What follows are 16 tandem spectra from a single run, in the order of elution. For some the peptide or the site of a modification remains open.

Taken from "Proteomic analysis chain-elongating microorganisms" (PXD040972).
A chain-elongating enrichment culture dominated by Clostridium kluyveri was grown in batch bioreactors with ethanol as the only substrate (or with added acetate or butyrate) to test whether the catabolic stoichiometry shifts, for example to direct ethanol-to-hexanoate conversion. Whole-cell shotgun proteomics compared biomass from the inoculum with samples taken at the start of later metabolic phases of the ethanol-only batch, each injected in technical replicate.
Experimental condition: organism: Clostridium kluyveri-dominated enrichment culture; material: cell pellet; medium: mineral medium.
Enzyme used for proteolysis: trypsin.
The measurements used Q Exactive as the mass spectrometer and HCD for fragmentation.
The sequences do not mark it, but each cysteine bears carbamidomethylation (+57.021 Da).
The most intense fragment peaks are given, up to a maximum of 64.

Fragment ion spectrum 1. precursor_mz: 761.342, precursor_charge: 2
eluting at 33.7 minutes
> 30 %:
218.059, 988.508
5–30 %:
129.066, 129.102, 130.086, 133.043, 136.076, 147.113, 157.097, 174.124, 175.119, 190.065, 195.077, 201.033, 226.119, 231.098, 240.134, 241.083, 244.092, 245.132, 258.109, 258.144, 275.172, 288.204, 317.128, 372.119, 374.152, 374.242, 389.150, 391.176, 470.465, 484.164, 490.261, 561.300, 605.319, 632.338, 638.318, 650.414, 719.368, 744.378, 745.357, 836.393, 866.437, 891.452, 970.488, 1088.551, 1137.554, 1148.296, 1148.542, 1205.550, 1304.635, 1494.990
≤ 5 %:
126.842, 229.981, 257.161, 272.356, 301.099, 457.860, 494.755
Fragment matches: 988.508: y(9)+; 218.059: b(2)+; 1205.550: y(11)+; 129.102: int(VG-CO); 317.128: b(3)+; 175.119: y(1)+; 1148.542: y(10)+; 1304.635: y(12)+; 157.097: int(VG); 190.065: a(2)+; 891.452: y(8)+; 288.204: y(2)+; 133.043: immonium C(cam); 231.098: int(ET); 605.319: y(5)+; 970.488: y(9)-H2O+; 374.152: b(4)+; 494.755: y(9)++
Top hit: GCVGCPSAQSETLR (99%)
Modifications: only the fixed ones; Intensity explained: 47%; Bonds covered: 8 of 13

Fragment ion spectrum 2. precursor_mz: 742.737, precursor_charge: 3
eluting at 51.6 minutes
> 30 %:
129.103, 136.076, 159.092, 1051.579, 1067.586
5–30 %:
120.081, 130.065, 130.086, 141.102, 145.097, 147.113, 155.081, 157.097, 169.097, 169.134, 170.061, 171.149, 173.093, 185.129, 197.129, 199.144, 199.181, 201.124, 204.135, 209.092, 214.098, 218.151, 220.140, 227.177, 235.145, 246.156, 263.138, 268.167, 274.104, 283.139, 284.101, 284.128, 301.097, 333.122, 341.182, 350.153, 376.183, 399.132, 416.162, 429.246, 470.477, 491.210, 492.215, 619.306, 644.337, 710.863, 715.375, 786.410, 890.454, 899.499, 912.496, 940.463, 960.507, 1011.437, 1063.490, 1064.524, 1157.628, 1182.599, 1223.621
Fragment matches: 129.103: y(1)-H2O+; 1051.579: b(11)-H2O+; 204.135: y(2)+; 147.113: y(1)+; 376.183: y(4)+; 130.086: y(1)-NH3+; 890.454: y(9)+; 274.104: b(3)+; 491.210: y(5)+; 619.306: y(6)+; 1157.628: y(12)+
Top hit: GDTITVKPVASPGIATVKDGN(+0.98)GK (90%)
Modifications: deamidation on N21; Intensity explained: 27%; Bonds covered: 8 of 22

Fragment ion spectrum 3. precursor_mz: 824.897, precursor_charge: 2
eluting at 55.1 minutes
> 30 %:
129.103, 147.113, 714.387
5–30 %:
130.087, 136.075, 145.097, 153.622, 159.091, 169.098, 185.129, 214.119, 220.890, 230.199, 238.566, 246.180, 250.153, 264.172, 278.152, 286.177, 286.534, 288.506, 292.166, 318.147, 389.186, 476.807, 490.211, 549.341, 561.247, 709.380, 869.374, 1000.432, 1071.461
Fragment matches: 129.103: y(1)-H2O+; 147.113: y(1)+; 136.075: immonium Y; 1071.461: y(9)+; 278.152: y(2)+; 292.166: b(2)+; 869.374: y(7)+; 130.087: y(1)-NH3+; 264.172: a(2)+; 1000.432: y(8)+; 389.186: y(3)-H2O+; 286.177: int(TAL)
Top hit: KYTALAMNANYEMK via the M+1 peak (90%)
Modifications: none; Intensity explained: 54%; Bonds covered: 6 of 13

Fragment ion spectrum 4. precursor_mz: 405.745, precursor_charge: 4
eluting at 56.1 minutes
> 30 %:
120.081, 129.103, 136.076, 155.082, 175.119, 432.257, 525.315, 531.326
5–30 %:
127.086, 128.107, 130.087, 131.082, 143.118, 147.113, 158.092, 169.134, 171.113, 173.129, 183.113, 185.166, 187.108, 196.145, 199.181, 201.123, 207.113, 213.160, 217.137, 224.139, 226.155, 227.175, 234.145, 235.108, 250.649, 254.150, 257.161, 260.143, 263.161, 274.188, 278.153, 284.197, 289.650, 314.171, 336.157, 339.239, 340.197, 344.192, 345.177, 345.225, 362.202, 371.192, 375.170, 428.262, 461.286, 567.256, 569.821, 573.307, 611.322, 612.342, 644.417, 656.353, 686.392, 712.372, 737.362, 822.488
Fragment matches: 129.103: y(1)-H2O+; 822.488: y(7)+; 147.113: y(1)+; 130.087: y(1)-NH3+; 612.342: y(5)+; 234.145: y(2)+; 362.202: y(3)+; 345.177: y(3)-NH3+; 344.192: y(3)-H2O+; 569.821: y(10)++
Top hit: IPGVIGMKPIHIQSK via the M+2 peak (90%)
Modifications: none; Intensity explained: 18%; Bonds covered: 6 of 14

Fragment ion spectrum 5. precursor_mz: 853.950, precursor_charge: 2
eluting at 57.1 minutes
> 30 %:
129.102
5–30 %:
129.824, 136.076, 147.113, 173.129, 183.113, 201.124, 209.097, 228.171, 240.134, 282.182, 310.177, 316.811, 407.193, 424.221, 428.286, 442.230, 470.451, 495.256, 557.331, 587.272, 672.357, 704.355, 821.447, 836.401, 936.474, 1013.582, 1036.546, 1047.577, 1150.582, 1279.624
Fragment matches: 129.102: y(1)-H2O+; 495.256: y(4)+; 821.447: y(8)+; 936.474: y(9)+; 557.331: b(5)+; 228.171: int(VK); 310.177: y(2)+; 424.221: y(3)+; 136.076: immonium Y; 147.113: y(1)+; 282.182: b(3)-H2O+; 704.355: y(13)++; 1150.582: y(11)+; 1279.624: y(12)+; 672.357: b(6)+; 407.193: y(3)-NH3+; 183.113: b(2)-H2O+; 428.286: b(4)+; 201.124: b(2)+; 173.129: a(2)+
Top hit: VTVKEDVN(+0.98)GGLVANYK (98%)
Modifications: deamidation on N8; Intensity explained: 77%; Bonds covered: 11 of 15

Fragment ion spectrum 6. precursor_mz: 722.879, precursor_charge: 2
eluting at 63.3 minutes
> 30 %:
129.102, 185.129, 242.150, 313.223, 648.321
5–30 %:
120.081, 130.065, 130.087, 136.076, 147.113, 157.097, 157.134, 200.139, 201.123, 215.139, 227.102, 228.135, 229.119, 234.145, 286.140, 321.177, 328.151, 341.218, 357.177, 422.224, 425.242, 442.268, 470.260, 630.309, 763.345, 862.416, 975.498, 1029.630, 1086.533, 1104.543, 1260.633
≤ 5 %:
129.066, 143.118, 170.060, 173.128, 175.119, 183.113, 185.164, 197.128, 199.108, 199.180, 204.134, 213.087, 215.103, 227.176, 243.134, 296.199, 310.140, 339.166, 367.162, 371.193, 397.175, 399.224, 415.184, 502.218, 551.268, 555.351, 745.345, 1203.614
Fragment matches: 648.321: y(6)+; 242.150: b(3)+; 129.102: y(1)-H2O+; 185.129: b(2)+; 313.223: a(4)+; 1104.543: y(10)+; 157.134: a(2)+; 862.416: y(8)+; 975.498: y(9)+; 763.345: y(7)+; 422.224: y(4)+; 286.140: int(GVE); 157.097: int(GV); 228.135: int(AGV); 215.139: int(EI-CO); 357.177: int(AGVE); 470.260: b(5)+; 442.268: a(5)+; 1086.533: y(10)-H2O+; 630.309: y(6)-H2O+; 130.087: y(1)-NH3+; 1260.633: y(12)+; 328.151: int(PET); 321.177: y(3)+; 147.113: y(1)+; 229.119: int(VE); 201.123: int(VE-CO); 227.102: int(PE); 425.242: int(IVDP); 234.145: y(2)+; 341.218: b(4)+; 243.134: int(EI); 399.224: int(GVEI); 310.140: int(PET-H2O); 502.218: int(PETSS); 199.108: int(PE-CO); 129.066: int(AG); 215.103: int(VD); 1203.614: y(11)+; 415.184: int(PETS); 551.268: y(5)+; 213.087: int(DP)
Top hit: LAGVEIVDPETSSK (99%)
Modifications: none; Intensity explained: 85%; Bonds covered: 12 of 13

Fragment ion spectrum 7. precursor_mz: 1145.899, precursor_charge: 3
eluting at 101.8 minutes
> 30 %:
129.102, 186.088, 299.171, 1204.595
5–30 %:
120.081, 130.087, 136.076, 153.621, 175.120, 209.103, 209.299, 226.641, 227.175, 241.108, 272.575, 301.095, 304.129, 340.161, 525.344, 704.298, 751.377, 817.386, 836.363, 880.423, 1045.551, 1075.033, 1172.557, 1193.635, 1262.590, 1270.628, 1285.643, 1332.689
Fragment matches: 1204.595: y(11)+; 186.088: int(GQ); 1332.689: y(12)+; 340.161: int(PGGQ); 1285.643: b(11)+; 1075.033: y(20)++; 751.377: y(7)+; 175.120: y(1)+; 136.076: immonium Y; 1172.557: b(10)+; 120.081: immonium F; 880.423: y(8)+
Top hit: SSTAEIYKYEIPGGQYSNLKPQVESFGLGDR via the M+2 peak (55%); else something else (45%)

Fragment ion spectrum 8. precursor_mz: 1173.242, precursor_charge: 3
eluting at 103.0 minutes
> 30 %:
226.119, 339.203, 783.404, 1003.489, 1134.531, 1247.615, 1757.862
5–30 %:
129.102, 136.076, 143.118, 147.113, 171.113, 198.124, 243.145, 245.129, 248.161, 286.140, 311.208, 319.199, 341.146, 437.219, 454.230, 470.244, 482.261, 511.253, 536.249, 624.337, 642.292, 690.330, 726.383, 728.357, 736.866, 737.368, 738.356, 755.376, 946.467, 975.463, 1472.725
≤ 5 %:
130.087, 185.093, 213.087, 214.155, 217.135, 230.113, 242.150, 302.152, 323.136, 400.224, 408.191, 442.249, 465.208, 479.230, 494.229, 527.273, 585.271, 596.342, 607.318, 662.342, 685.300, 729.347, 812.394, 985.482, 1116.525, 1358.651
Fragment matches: none made
Top hit: unassigned

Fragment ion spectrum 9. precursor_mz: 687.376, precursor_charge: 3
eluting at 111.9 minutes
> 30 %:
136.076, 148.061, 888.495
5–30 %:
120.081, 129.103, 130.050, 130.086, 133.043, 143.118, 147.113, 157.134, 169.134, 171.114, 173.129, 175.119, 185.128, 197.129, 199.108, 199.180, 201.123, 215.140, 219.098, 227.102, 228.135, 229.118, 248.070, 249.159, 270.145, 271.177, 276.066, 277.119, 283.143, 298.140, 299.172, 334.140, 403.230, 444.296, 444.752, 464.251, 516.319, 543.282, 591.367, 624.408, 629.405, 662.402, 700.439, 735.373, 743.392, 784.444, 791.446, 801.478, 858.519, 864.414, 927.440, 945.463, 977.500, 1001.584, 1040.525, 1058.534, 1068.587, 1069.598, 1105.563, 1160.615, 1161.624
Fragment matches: 888.495: y(8)+; 175.119: y(1)+; 662.402: y(6)+; 120.081: immonium F; 791.446: y(7)+; 199.108: b(4)-NH3++; 201.123: a(2)+; 298.140: int(PEA); 444.752: y(8)++; 1058.534: b(10)+; 927.440: b(9)-H2O+; 945.463: b(9)+; 591.367: y(5)+; 229.118: b(2)+; 1001.584: y(9)+; 444.296: y(4)+; 543.282: b(5)+; 1040.525: b(10)-H2O+; 743.392: b(7)+
Top hit: LDKGESLDSILPEAFAVVR via the M+1 peak (99%)
Modifications: none; Intensity explained: 39%; Bonds covered: 11 of 18

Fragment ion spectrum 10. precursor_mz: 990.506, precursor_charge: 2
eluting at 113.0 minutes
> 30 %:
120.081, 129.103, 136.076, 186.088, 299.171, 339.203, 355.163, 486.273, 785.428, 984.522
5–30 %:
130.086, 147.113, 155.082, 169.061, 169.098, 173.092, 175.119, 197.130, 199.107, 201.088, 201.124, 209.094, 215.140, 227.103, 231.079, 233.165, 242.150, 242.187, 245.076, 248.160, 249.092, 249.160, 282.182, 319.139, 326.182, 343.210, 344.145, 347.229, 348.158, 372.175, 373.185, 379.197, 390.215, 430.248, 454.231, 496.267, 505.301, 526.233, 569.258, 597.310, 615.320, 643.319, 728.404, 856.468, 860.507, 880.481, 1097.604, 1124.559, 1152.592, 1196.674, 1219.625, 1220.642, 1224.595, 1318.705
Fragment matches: 129.103: y(1)-H2O+; 147.113: y(1)+; 505.301: y(5)+; 1318.705: y(12)+; 1219.625: y(11)+; 248.160: y(2)+; 201.088: b(2)+; 347.229: y(3)+; 643.319: b(6)-H2O+; 173.092: a(2)+; 130.086: y(1)-NH3+; 860.507: y(8)+
Top hit: EAITM(+15.99)VVNNMELLSAVTK via the M+1 peak (75%); else something else (25%)

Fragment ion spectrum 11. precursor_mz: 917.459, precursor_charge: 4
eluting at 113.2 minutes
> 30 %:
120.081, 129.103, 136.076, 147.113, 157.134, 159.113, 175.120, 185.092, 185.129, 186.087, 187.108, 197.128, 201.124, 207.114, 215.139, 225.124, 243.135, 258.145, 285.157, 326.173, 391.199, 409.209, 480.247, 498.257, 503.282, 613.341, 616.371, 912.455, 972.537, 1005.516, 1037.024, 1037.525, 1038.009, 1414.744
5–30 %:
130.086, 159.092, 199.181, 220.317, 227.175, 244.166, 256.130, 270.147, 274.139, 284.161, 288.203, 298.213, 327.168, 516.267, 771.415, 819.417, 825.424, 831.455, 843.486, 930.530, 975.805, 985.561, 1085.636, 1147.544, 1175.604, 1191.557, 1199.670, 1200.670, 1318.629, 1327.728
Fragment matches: 215.139: a(2)+; 120.081: immonium F; 613.341: y(5)+; 1037.525: y(18)++ 13C; 175.120: y(1)+; 498.257: b(5)-H2O+; 326.173: b(3)-H2O+; 243.135: b(2)+; 225.124: b(2)-H2O+; 1037.024: y(18)++; 912.455: y(24)+++; 825.424: y(7)+; 256.130: int(TTA-H2O); 1318.629: y(23)++; 516.267: b(5)+; 288.203: y(2)+; 298.213: int(AII); 274.139: int(TTA); 930.530: b(9)+
Top hit: ELTTAIISTVTEEGFPHAMPVHLM(+15.99)FAPDHSTIR via the M+2 peak (70%); else ELTTAIISTVTEEGFPHAM(+15.99)PVHLMFAPDHSTIR via the M+2 peak (20%)

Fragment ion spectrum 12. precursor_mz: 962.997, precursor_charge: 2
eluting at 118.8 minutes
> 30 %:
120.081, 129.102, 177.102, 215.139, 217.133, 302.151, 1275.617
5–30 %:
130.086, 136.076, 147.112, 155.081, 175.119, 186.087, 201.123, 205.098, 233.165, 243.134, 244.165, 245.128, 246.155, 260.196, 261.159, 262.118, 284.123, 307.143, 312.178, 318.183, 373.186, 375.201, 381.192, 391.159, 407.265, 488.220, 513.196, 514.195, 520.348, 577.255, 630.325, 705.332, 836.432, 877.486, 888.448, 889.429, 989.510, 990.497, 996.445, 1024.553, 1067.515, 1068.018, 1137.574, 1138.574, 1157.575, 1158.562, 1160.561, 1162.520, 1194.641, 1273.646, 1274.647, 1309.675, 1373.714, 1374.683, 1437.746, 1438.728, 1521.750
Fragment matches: 120.081: immonium F; 215.139: a(2)+; 302.151: int(PFG); 129.102: y(1)-H2O+; 147.112: y(1)+; 1024.553: y(8)+; 407.265: y(3)+; 130.086: y(1)-NH3+; 243.134: b(2)+; 1194.641: y(10)+; 373.186: int(PFGA); 1437.746: y(13)+; 260.196: y(2)+; 520.348: y(4)+; 391.159: int(FGAD); 1309.675: y(11)+; 375.201: int(LFN); 318.183: int(GLF)
Top hit: EIPFGADGLFNNEIFIK via the M+1 peak (99%)
Modifications: none; Intensity explained: 37%; Bonds covered: 9 of 16

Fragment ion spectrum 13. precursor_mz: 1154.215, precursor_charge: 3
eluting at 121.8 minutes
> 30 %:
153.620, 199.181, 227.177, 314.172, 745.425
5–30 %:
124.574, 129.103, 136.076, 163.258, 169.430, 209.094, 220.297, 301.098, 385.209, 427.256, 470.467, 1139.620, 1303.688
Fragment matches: 745.425: y(6)+; 199.181: a(2)+; 227.177: b(2)+; 314.172: int(LEA); 1139.620: y(9)+; 129.103: y(1)-H2O+; 136.076: immonium Y; 385.209: int(LEAA); 427.256: b(4)+
Top hit: ILEAAGYDAFNADLGTYDAWYWAHPPLYQK via the M+1 peak (55%); else something else (45%)

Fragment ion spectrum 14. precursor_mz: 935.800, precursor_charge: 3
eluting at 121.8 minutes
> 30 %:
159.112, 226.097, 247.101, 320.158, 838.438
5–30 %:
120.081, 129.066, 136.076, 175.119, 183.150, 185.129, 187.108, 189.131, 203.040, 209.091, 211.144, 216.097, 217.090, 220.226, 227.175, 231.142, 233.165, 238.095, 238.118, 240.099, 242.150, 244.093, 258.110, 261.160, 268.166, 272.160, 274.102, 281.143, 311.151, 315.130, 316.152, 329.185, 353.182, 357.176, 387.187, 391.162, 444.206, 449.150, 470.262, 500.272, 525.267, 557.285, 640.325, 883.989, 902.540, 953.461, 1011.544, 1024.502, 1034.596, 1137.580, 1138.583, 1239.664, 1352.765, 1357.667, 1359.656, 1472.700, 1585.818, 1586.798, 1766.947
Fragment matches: 838.438: y(7)+; 136.076: immonium Y; 953.461: y(8)+; 272.160: a(3)+; 175.119: y(1)+
Top hit: AVEQLYDSALLLDGYLSDPHQMVAR via the M+1 peak (50%); else something else (50%)

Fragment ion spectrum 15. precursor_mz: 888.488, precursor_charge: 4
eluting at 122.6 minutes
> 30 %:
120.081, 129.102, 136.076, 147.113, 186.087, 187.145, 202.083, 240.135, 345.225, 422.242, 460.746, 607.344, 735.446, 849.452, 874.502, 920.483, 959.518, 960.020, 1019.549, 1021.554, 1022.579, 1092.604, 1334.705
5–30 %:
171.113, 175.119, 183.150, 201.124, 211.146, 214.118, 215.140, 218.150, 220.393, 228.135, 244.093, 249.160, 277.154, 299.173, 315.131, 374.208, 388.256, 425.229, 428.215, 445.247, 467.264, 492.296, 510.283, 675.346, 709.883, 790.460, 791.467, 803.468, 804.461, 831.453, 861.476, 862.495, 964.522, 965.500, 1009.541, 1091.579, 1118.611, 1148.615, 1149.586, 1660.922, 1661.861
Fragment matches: 422.242: int(PPGGI); 187.145: a(2)+; 960.020: y(18)++ 13C; 136.076: immonium Y; 607.344: y(5)+; 1334.705: y(12)+; 959.518: y(18)++; 147.113: y(1)+; 129.102: y(1)-H2O+; 735.446: y(6)+; 510.283: y(4)+; 964.522: y(8)+; 215.140: b(2)+; 1148.615: y(10)+; 1660.922: y(15)+; 228.135: int(GGI); 428.215: int(PSSVG); 299.173: int(NIA)
Top hit: TIPPGGIPSSVGAVVSNVGTVVNIADAINDKPVTYK via the M+1 peak (55%); else TIPPGGIPSSVGAVVSNVGTVVN(+0.98)IADAINDKPVTYK (35%); else something else (10%)

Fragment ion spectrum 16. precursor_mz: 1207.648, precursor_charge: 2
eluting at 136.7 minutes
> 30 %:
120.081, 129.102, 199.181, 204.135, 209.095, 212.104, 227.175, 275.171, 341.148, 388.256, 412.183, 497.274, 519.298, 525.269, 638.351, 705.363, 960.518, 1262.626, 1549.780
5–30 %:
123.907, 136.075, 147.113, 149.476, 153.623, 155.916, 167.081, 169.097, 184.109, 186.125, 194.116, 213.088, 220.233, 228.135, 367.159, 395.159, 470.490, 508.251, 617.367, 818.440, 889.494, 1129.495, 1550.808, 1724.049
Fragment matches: 412.183: int(PNEA); 341.148: int(PNE); 275.171: y(3)+; 1262.626: y(13)+; 705.363: y(7)+; 199.181: a(2)+; 525.269: int(PNEAI); 227.175: b(2)+; 1549.780: y(16)+; 204.135: y(2)+; 129.102: y(1)-H2O+; 960.518: y(10)+; 388.256: y(4)+; 519.298: y(5)+; 818.440: y(8)+; 147.113: y(1)+; 186.125: y(2)-H2O+
Top hit: LILPNEAISSLGNMAAIADMLAGK via the M+1 peak (98%)
Modifications: none; Intensity explained: 57%; Bonds covered: 11 of 23